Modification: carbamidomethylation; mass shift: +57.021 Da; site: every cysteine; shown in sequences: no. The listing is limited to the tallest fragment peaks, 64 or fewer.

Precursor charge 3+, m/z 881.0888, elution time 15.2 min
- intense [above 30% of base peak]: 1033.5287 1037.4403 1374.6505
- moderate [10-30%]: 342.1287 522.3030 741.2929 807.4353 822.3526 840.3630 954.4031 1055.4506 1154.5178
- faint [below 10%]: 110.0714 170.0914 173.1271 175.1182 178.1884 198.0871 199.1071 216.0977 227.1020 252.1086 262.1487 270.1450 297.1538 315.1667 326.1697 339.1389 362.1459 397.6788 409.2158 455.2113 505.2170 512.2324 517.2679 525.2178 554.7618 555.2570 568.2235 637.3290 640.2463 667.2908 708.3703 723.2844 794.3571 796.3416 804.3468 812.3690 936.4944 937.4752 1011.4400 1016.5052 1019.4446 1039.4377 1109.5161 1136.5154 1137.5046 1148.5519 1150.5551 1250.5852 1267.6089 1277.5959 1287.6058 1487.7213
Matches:
  HNSWDTVNTVLPEDPEVADLFSR (99%)
Formula: C116H173N31O40
Calculated monoisotopic mass: 2640.2456 Da
Mass error: -0.4 ppm
Observed mass: 2640.245 Da
Order not fixed by the main ion series: H1-N2, P15-E16
What each peak is:
y9	1033.5287
y12	1374.6505
b9-18	1037.4403
b7	840.3630
b9	1055.4506
internal-PED	342.1287
y4	522.3030
b8	954.4031
b7-18	822.3526
b6	741.2929
b10	1154.5178
y7	807.4353
b5	640.2463
b6-18	723.2844
y6	708.3703
internal-NT-18	198.0871
internal-PE	227.1020
b11	1267.6089
b10-18	1136.5154
internal-PE-28	199.1071
y10	1148.5519
y11	1277.5959
b2	252.1086
y5	637.3290
y13	1487.7213
internal-NT	216.0977
b10-17	1137.5046
internal-PEVAD	512.2324
immonium H	110.0714
a7	812.3690
y9^2+	517.2679
internal-PEDPE	568.2235
internal-PEV	326.1697
internal-LPED	455.2113
b3	339.1389
y1	175.1182
y9-17	1016.5052
y3	409.2158
b4	525.2178
y2	262.1487
internal-TVN-18	297.1538
internal-PEDPEV	667.2908
b6-18^2+	362.1459
internal-TVN	315.1667
b11-17	1250.5852

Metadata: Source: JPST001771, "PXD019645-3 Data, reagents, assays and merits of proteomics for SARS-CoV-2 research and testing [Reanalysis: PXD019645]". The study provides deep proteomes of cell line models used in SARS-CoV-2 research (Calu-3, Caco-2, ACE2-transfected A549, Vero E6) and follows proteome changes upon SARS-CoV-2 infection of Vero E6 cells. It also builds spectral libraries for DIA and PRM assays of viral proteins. Experimental condition: material: cells. Digest: trypsin. Spectra were acquired on Orbitrap Fusion Lumos.